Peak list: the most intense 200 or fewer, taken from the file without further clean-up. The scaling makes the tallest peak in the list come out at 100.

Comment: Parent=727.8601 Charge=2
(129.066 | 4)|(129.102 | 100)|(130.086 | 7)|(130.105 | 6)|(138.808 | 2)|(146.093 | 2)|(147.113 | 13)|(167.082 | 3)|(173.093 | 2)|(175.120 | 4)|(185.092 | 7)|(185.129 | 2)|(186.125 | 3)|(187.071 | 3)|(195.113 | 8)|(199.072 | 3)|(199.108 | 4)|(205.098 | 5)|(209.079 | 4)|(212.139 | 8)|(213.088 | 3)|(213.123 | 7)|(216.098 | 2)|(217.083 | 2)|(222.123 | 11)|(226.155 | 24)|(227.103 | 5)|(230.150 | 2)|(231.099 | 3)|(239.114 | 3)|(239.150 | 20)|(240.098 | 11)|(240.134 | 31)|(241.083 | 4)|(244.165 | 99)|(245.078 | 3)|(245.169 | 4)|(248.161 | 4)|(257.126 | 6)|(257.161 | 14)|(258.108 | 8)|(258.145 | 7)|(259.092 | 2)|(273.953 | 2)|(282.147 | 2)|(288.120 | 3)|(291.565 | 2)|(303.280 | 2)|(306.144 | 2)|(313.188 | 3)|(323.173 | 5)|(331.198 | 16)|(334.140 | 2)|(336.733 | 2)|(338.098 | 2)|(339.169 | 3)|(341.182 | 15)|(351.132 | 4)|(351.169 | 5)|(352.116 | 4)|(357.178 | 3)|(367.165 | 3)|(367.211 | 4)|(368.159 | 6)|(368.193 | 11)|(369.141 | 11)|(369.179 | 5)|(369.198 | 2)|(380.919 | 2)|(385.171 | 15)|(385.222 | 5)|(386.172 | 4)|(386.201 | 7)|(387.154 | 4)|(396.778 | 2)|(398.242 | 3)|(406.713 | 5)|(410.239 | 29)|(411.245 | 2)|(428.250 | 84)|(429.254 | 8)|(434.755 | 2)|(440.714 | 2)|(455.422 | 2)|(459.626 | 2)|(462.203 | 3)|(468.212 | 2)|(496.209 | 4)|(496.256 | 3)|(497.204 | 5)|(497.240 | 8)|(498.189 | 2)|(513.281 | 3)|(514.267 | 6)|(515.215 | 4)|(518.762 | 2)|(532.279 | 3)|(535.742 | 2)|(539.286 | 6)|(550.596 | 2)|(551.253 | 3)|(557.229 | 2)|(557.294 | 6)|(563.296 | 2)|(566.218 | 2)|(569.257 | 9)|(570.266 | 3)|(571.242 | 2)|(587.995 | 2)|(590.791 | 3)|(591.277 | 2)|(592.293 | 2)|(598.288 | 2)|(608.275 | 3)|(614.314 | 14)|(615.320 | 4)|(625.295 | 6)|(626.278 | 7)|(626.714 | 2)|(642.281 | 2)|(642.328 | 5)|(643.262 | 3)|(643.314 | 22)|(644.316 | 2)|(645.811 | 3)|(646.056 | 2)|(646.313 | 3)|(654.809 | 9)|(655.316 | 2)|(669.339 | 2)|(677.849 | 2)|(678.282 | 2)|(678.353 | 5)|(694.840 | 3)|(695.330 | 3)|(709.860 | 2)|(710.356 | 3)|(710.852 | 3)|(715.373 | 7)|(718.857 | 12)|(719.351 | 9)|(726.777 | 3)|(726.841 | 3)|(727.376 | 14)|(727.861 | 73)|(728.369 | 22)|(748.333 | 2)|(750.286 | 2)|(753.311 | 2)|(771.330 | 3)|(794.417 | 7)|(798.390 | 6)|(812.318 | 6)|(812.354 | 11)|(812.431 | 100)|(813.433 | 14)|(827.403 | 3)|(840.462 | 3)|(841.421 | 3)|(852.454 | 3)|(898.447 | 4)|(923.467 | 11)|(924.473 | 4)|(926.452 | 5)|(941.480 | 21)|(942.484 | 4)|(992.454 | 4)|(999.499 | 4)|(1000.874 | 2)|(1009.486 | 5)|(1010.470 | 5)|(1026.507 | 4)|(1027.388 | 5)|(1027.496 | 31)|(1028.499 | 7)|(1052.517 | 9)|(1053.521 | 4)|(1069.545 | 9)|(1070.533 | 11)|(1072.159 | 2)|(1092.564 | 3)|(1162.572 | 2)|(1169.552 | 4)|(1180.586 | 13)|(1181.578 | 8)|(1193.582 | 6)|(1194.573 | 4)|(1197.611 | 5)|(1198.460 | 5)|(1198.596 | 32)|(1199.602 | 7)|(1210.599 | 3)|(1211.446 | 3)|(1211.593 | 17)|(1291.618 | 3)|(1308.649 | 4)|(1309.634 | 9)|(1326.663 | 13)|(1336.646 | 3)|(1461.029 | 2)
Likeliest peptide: KQQ(deam)QEPTGEPSPK
Confidence: 55%
Other candidates: KQQQ(deam)EPTGEPSPK - 35%; KQ(deam)QQEPTGEPSPK - 10%
Same sequence; the site is what is uncertain.
From protein: High mobility group protein HMGI-C (HMGA2, P52926); Residues: 34-46; Protein's organism: Homo sapiens; Neutral mass: 1453.706 Da
Fragment ions, assuming the first: {"147.113": "y(1)", "244.165": "y(2)", "331.198": "y(3)", "428.250": "y(4)", "557.294": "y(5)", "614.314": "y(6)", "715.373": "y(7)", "406.713": "y(8)^2", "257.161": "b(2)", "386.201": "b(3)", "514.267": "b(4)", "643.314": "b(5)", "654.809": "b(12)^2", "129.102": "y(1)-H2O", "130.086": "y(1)-NH3", "226.155": "y(2)-H2O", "313.188": "y(3)-H2O", "410.239": "y(4)-H2O", "539.286": "y(5)-H2O", "794.417": "y(8)-H2O", "591.277": "y(11)-NH3^2", "239.150": "b(2)-H2O", "240.134": "b(2)-NH3", "368.193": "b(3)-H2O", "369.179": "b(3)-NH3", "496.256": "b(4)-H2O", "497.240": "b(4)-NH3", "625.295": "b(5)-H2O", "626.278": "b(5)-NH3", "440.714": "b(8)-H2O^2", "645.811": "b(12)-H2O^2", "718.857": "precursor-H2O^2", "727.861": "precursor^2", "167.082": "int. PS-H2O", "185.092": "int. PS", "187.071": "int. GE", "199.108": "int. PT", "227.103": "int. EP", "258.108": "int. QQ(deam)", "282.147": "int. PSP", "288.120": "int. TGE", "369.141": "int. Q(deam)QE-H2O", "385.171": "int. EPTG", "387.154": "int. Q(deam)QE", "569.257": "int. PTGEPS", "130.105": "y(1)-H2O M+1", "245.169": "y(2) M+1", "369.198": "b(3)-H2O M+1", "386.172": "int. EPTG M+1", "411.245": "y(4)-H2O M+1", "429.254": "y(4) M+1", "570.266": "int. PTGEPS M+1", "615.320": "y(6) M+1", "644.316": "b(5) M+1", "646.313": "b(12)-H2O^2 M+1", "655.316": "b(12)^2 M+1", "728.369": "precursor^2 M+1"}

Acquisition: Sample source (organism): Homo sapiens. Protein digestion was performed with trypsin. Ions fragmented via HCD.